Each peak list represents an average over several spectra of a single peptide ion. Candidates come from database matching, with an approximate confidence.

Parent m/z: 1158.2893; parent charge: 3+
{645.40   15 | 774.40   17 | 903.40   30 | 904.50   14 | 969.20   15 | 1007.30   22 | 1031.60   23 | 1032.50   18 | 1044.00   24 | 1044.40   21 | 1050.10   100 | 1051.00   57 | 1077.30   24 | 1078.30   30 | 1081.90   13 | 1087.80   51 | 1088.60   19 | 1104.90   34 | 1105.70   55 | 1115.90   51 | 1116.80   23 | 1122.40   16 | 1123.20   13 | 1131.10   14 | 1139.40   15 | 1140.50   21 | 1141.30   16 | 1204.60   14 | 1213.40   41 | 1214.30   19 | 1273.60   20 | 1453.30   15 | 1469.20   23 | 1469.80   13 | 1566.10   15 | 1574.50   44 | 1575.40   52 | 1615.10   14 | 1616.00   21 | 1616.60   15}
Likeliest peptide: LVLPNPGLEDRIPSLDELEVIEKEEASSRPK (strong, 90%)
Molecular formula: C152H254N40O52; Cleavages seen: 12 of 30; From protein: Sodium-dependent neutral amino acid transporter B(0)AT1 (Slc6a19, Q2A865); Residues: 4-34; Residues the ladder does not order: L1-V2, P4-N5, P6-D10, P13-V20, I21-E22, A26-R29, P30-K31
Explained peaks: 645.40 [y6] | 774.40 [y7] | 903.40 [y8] | 904.50 [y8 M+1] | 1031.60 [y9] | 1032.50 [y9 M+1] | 1050.10 [y28(3+)] | 1077.30 [b29(3+)] | 1078.30 [y19(2+)] | 1087.80 [y29(3+)] | 1204.60 [b11] | 1213.40 [y21(2+)] | 1273.60 [y11] | 1469.20 [y26(2+)] | 1574.50 [y28(2+)]

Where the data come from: The specimen is from Rattus norvegicus. Which fragmentation method? CID. Low-resolution MS/MS; allow 0.5 m/z on fragment masses.